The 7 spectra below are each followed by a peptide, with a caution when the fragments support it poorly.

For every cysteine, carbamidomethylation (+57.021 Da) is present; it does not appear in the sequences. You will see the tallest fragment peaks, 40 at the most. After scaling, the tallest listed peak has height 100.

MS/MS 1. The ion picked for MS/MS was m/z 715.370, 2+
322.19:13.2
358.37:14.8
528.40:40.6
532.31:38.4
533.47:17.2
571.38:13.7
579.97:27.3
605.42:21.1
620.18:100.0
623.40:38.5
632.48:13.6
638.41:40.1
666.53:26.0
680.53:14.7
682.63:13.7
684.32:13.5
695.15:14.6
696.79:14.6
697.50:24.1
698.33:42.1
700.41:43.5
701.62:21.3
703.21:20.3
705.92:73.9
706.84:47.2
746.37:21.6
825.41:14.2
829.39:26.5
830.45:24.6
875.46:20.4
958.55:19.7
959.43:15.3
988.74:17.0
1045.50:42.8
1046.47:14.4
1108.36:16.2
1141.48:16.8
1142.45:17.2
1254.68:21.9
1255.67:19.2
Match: LASIGLENN[Deamidated]EVNR 0.60; else LASIGLENNEVN[Deamidated]R 0.30; else LASIGLEN[Deamidated]NEVNR 0.05
Peak annotations (first sequence):
322.19:13.2 [unassigned]
358.37:14.8 [unassigned]
528.40:40.6 [unassigned]
532.31:38.4 [unassigned]
533.47:17.2 [unassigned]
571.38:13.7 [unassigned]
579.97:27.3 [y(10)++]
605.42:21.1 [unassigned]
620.18:100.0 [unassigned]
623.40:38.5 [y(11)++]
632.48:13.6 [y(5)]
638.41:40.1 [unassigned]
666.53:26.0 [b(7)-H2O]
680.53:14.7 [unassigned]
682.63:13.7 [unassigned]
684.32:13.5 [b(7)]
695.15:14.6 [unassigned]
696.79:14.6 [unassigned]
697.50:24.1 [unassigned]
698.33:42.1 [unassigned]
700.41:43.5 [unassigned]
701.62:21.3 [unassigned]
703.21:20.3 [unassigned]
705.92:73.9 [prec-H2O++]
706.84:47.2 [unassigned]
746.37:21.6 [y(6)]
825.41:14.2 [unassigned]
829.39:26.5 [unassigned]
830.45:24.6 [unassigned]
875.46:20.4 [y(7)]
958.55:19.7 [unassigned]
959.43:15.3 [unassigned]
988.74:17.0 [y(8)]
1045.50:42.8 [y(9)]
1046.47:14.4 [y(9) isotope]
1108.36:16.2 [unassigned]
1141.48:16.8 [b(11) or y(10)-NH3]
1142.45:17.2 [unassigned]
1254.68:21.9 [unassigned]
1255.67:19.2 [unassigned]

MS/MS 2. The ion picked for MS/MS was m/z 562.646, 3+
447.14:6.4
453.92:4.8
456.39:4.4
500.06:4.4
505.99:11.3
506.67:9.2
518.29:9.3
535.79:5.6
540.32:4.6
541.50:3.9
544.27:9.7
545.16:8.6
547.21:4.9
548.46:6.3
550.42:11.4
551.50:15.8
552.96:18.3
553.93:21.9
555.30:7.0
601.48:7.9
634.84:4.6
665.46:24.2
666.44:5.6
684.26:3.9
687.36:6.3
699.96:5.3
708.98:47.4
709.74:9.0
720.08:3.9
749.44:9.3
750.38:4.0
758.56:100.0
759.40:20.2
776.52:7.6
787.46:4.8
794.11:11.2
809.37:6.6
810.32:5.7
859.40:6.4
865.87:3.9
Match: VAVSGAAGTISN[Deamidated]HLLFK 0.75
Peak annotations:
447.14:6.4 [unassigned]
453.92:4.8 [unassigned]
456.39:4.4 [unassigned]
500.06:4.4 [unassigned]
505.99:11.3 [unassigned]
506.67:9.2 [unassigned]
518.29:9.3 [unassigned]
535.79:5.6 [unassigned]
540.32:4.6 [unassigned]
541.50:3.9 [unassigned]
544.27:9.7 [unassigned]
545.16:8.6 [unassigned]
547.21:4.9 [unassigned]
548.46:6.3 [unassigned]
550.42:11.4 [unassigned]
551.50:15.8 [unassigned]
552.96:18.3 [unassigned]
553.93:21.9 [unassigned]
555.30:7.0 [unassigned]
601.48:7.9 [y(11)++]
634.84:4.6 [unassigned]
665.46:24.2 [y(13)++]
666.44:5.6 [unassigned]
684.26:3.9 [unassigned]
687.36:6.3 [unassigned]
699.96:5.3 [unassigned]
708.98:47.4 [y(14)++]
709.74:9.0 [unassigned]
720.08:3.9 [unassigned]
749.44:9.3 [y(15)-H2O++]
750.38:4.0 [unassigned]
758.56:100.0 [y(15)++]
759.40:20.2 [unassigned]
776.52:7.6 [unassigned]
787.46:4.8 [unassigned]
794.11:11.2 [y(16)++]
809.37:6.6 [unassigned]
810.32:5.7 [unassigned]
859.40:6.4 [y(7)]
865.87:3.9 [unassigned]

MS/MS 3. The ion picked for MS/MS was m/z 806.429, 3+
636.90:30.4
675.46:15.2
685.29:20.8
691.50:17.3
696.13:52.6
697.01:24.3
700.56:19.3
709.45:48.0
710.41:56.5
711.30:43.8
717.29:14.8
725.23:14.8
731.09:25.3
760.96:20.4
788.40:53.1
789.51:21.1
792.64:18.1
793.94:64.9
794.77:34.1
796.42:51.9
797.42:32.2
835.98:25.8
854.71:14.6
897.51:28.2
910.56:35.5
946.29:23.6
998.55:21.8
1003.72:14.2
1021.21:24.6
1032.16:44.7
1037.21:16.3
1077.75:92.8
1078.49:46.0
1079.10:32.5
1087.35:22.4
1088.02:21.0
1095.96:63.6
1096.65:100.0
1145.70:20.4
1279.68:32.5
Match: LIGAGDAAQNPELFTTSPALAIPK with a sodium ion in place of a proton (+21.982 Da) (unlocalised) 0.40
Peak annotations:
636.90:30.4 [b(13)++]
675.46:15.2 [unassigned]
685.29:20.8 [unassigned]
691.50:17.3 [y(7)-H2O]
696.13:52.6 [unassigned]
697.01:24.3 [unassigned]
700.56:19.3 [unassigned]
709.45:48.0 [y(7)]
710.41:56.5 [b(14)++]
711.30:43.8 [unassigned]
717.29:14.8 [unassigned]
725.23:14.8 [unassigned]
731.09:25.3 [unassigned]
760.96:20.4 [b(15)++]
788.40:53.1 [unassigned]
789.51:21.1 [unassigned]
792.64:18.1 [unassigned]
793.94:64.9 [unassigned]
794.77:34.1 [unassigned]
796.42:51.9 [y(8)]
797.42:32.2 [unassigned]
835.98:25.8 [unassigned]
854.71:14.6 [b(17)++]
897.51:28.2 [y(9)]
910.56:35.5 [y(17)++]
946.29:23.6 [y(18)++]
998.55:21.8 [y(10)]
1003.72:14.2 [y(19)++]
1021.21:24.6 [unassigned]
1032.16:44.7 [y(20)++]
1037.21:16.3 [unassigned]
1077.75:92.8 [unassigned]
1078.49:46.0 [b(22)-H2O++]
1079.10:32.5 [unassigned]
1087.35:22.4 [unassigned]
1088.02:21.0 [unassigned]
1095.96:63.6 [y(22)++]
1096.65:100.0 [unassigned]
1145.70:20.4 [y(11)]
1279.68:32.5 [unassigned]

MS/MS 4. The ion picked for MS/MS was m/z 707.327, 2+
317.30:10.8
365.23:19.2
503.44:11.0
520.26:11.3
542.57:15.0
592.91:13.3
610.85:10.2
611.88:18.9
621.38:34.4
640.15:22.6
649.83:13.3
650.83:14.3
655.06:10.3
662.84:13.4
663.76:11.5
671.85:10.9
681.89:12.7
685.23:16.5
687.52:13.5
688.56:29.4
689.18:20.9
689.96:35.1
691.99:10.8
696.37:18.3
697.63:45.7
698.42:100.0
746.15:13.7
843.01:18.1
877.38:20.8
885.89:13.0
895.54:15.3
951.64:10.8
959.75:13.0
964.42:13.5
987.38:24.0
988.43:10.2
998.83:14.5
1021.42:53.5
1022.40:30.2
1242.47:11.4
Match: ATGYGSMNEWVAK 0.99
Stretches of unproven order: N8-E9, V11-K13
Peak annotations:
317.30:10.8 [y(3)]
365.23:19.2 [a(4)]
503.44:11.0 [y(4)]
520.26:11.3 [unassigned]
542.57:15.0 [unassigned]
592.91:13.3 [y(10)++]
610.85:10.2 [unassigned]
611.88:18.9 [unassigned]
621.38:34.4 [y(11)++]
640.15:22.6 [unassigned]
649.83:13.3 [unassigned]
650.83:14.3 [unassigned]
655.06:10.3 [unassigned]
662.84:13.4 [unassigned]
663.76:11.5 [unassigned]
671.85:10.9 [y(12)++]
681.89:12.7 [unassigned]
685.23:16.5 [unassigned]
687.52:13.5 [unassigned]
688.56:29.4 [unassigned]
689.18:20.9 [unassigned]
689.96:35.1 [unassigned]
691.99:10.8 [unassigned]
696.37:18.3 [unassigned]
697.63:45.7 [unassigned]
698.42:100.0 [prec-H2O++]
746.15:13.7 [y(6)]
843.01:18.1 [unassigned]
877.38:20.8 [y(7)]
885.89:13.0 [unassigned]
895.54:15.3 [unassigned]
951.64:10.8 [unassigned]
959.75:13.0 [unassigned]
964.42:13.5 [y(8)]
987.38:24.0 [unassigned]
988.43:10.2 [unassigned]
998.83:14.5 [unassigned]
1021.42:53.5 [y(9)]
1022.40:30.2 [y(9) isotope]
1242.47:11.4 [unassigned]

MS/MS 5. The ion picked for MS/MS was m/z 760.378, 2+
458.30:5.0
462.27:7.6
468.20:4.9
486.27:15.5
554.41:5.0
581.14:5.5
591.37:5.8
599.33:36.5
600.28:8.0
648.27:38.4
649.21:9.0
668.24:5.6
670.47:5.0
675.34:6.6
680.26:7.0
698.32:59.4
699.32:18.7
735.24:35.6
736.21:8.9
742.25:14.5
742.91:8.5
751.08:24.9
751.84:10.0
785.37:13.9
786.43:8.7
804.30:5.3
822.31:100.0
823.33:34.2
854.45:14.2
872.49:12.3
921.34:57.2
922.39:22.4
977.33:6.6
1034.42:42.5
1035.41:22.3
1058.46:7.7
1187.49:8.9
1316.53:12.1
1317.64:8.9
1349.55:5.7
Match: AVSDILVSSGEEEGK 0.99
Stretches of unproven order: A1-V2, S3-I5, G14-K15
Peak annotations:
458.30:5.0 [a(5)]
462.27:7.6 [y(4)]
468.20:4.9 [b(5)-H2O]
486.27:15.5 [b(5)]
554.41:5.0 [unassigned]
581.14:5.5 [b(6)-H2O]
591.37:5.8 [y(5)]
599.33:36.5 [b(6)]
600.28:8.0 [b(6) isotope]
648.27:38.4 [y(6)]
649.21:9.0 [y(6) isotope]
668.24:5.6 [unassigned]
670.47:5.0 [a(7)]
675.34:6.6 [y(13)++]
680.26:7.0 [b(7)-H2O]
698.32:59.4 [b(7)]
699.32:18.7 [b(7) isotope]
735.24:35.6 [y(7)]
736.21:8.9 [y(7) isotope]
742.25:14.5 [unassigned]
742.91:8.5 [unassigned]
751.08:24.9 [prec-H2O++]
751.84:10.0 [unassigned]
785.37:13.9 [b(8)]
786.43:8.7 [b(8) isotope]
804.30:5.3 [y(8)-H2O]
822.31:100.0 [y(8)]
823.33:34.2 [y(8) isotope]
854.45:14.2 [b(9)-H2O]
872.49:12.3 [b(9)]
921.34:57.2 [y(9)]
922.39:22.4 [y(9) isotope]
977.33:6.6 [unassigned]
1034.42:42.5 [y(10)]
1035.41:22.3 [y(10) isotope]
1058.46:7.7 [b(11)]
1187.49:8.9 [b(12)]
1316.53:12.1 [b(13)]
1317.64:8.9 [b(13) isotope]
1349.55:5.7 [y(13)]

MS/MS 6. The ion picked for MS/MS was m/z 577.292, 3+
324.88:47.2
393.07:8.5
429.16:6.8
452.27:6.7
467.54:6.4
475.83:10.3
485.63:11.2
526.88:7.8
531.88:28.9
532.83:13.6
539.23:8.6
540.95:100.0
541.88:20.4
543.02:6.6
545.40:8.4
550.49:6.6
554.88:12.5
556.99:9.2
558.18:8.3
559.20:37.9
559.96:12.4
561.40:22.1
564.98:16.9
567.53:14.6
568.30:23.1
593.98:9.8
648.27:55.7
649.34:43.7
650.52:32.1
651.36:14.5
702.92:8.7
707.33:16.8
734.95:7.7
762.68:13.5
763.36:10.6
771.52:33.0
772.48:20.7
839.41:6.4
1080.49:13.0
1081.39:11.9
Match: GEEILTHDGQPVAYAK picked at isotope +2 0.90
Stretches of unproven order: G1-E2, T6-Q10, P11-V12, A13-K16
Peak annotations:
324.88:47.2 [y(6)++]
393.07:8.5 [unassigned]
429.16:6.8 [b(4)]
452.27:6.7 [y(4)]
467.54:6.4 [b(9)-H2O++]
475.83:10.3 [unassigned]
485.63:11.2 [unassigned]
526.88:7.8 [unassigned]
531.88:28.9 [b(10)-H2O++]
532.83:13.6 [unassigned]
539.23:8.6 [unassigned]
540.95:100.0 [b(10)++]
541.88:20.4 [unassigned]
543.02:6.6 [unassigned]
545.40:8.4 [unassigned]
550.49:6.6 [unassigned]
554.88:12.5 [unassigned]
556.99:9.2 [unassigned]
558.18:8.3 [unassigned]
559.20:37.9 [unassigned]
559.96:12.4 [unassigned]
561.40:22.1 [unassigned]
564.98:16.9 [unassigned]
567.53:14.6 [unassigned]
568.30:23.1 [unassigned]
593.98:9.8 [y(11)++]
648.27:55.7 [y(6)]
649.34:43.7 [unassigned]
650.52:32.1 [unassigned]
651.36:14.5 [unassigned]
702.92:8.7 [unassigned]
707.33:16.8 [y(13)++]
734.95:7.7 [unassigned]
762.68:13.5 [unassigned]
763.36:10.6 [unassigned]
771.52:33.0 [y(14)++]
772.48:20.7 [unassigned]
839.41:6.4 [unassigned]
1080.49:13.0 [b(10)]
1081.39:11.9 [unassigned]

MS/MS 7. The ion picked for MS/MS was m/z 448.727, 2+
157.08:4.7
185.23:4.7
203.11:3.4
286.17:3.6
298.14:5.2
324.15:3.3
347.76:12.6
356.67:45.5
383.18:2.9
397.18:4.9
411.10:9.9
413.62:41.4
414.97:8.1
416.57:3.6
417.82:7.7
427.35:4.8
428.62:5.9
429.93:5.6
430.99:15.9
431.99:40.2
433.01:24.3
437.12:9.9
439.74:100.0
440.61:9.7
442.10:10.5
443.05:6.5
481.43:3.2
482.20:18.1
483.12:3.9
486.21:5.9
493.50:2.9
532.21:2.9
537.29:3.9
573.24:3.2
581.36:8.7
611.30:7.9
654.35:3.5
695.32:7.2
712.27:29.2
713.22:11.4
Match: EGVPSAISH 0.95
Stretches of unproven order: E1-V3, A6-I7, S8-H9
Peak annotations:
157.08:4.7 [unassigned]
185.23:4.7 [unassigned]
203.11:3.4 [unassigned]
286.17:3.6 [b(3)]
298.14:5.2 [unassigned]
324.15:3.3 [unassigned]
347.76:12.6 [unassigned]
356.67:45.5 [unassigned]
383.18:2.9 [b(4)]
397.18:4.9 [unassigned]
411.10:9.9 [unassigned]
413.62:41.4 [unassigned]
414.97:8.1 [unassigned]
416.57:3.6 [unassigned]
417.82:7.7 [unassigned]
427.35:4.8 [y(4)]
428.62:5.9 [unassigned]
429.93:5.6 [unassigned]
430.99:15.9 [unassigned]
431.99:40.2 [unassigned]
433.01:24.3 [unassigned]
437.12:9.9 [unassigned]
439.74:100.0 [prec-H2O++]
440.61:9.7 [unassigned]
442.10:10.5 [unassigned]
443.05:6.5 [unassigned]
481.43:3.2 [unassigned]
482.20:18.1 [unassigned]
483.12:3.9 [unassigned]
486.21:5.9 [unassigned]
493.50:2.9 [unassigned]
532.21:2.9 [unassigned]
537.29:3.9 [unassigned]
573.24:3.2 [unassigned]
581.36:8.7 [unassigned]
611.30:7.9 [y(6)]
654.35:3.5 [b(7)]
695.32:7.2 [unassigned]
712.27:29.2 [unassigned]
713.22:11.4 [unassigned]

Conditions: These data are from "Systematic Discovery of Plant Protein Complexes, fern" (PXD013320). The sample was sourced from Ceratopteris richardii. Native protein complexes of fern (Ceratopteris richardii) frond extract were separated by size exclusion chromatography to profile co-fractionating proteins. Runs are consecutive fractions of a single separation, with no treatment comparison. The protease here was trypsin. Spectra from Orbitrap Fusion. Fragment m/z values are accurate only to about 0.5.